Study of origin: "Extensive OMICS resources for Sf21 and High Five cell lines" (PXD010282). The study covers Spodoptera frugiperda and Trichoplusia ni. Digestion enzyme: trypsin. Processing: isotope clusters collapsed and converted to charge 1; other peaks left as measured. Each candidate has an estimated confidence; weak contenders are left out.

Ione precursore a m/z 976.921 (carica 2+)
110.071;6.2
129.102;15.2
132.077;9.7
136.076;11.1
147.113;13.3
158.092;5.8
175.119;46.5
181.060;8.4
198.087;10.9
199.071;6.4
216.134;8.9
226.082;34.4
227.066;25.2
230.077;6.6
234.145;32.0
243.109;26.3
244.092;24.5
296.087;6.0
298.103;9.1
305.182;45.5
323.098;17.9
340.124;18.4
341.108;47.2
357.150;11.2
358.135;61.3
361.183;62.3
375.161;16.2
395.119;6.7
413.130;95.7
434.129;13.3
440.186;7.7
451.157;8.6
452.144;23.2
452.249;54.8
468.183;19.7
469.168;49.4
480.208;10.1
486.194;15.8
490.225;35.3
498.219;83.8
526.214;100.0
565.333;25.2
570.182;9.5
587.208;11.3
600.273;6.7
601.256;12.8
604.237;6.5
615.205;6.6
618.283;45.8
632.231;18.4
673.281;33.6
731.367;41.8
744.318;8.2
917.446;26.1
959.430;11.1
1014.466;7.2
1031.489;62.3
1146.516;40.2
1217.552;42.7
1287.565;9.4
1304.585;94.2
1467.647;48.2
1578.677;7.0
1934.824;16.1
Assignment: QDNQYSADNWLQEGER 99%
Monoisotopic mass: 1951.8296 Da
Intensity explained: 56%
Explained peaks: 175.119 is y1, 361.183 is y3, 490.225 is y4, 618.283 is y5, 731.367 is y6, 917.446 is y7, 1031.489 is y8, 1146.516 is y9, 1217.552 is y10, 1304.585 is y11, 1467.647 is y12, 244.092 is b2, 358.135 is b3, 486.194 is b4, 158.092 is y1-17, 600.273 is y5-18, 601.256 is y5-17, 1014.466 is y8-17, 1287.565 is y11-17, 1578.677 is y13-17, 226.082 is b2-18, 227.066 is b2-17, 340.124 is b3-18, 341.108 is b3-17, 468.183 is b4-18, 469.168 is b4-17, 632.231 is b5-17, 230.077 is internal DN, 243.109 is internal NQ, 136.076 is imm Y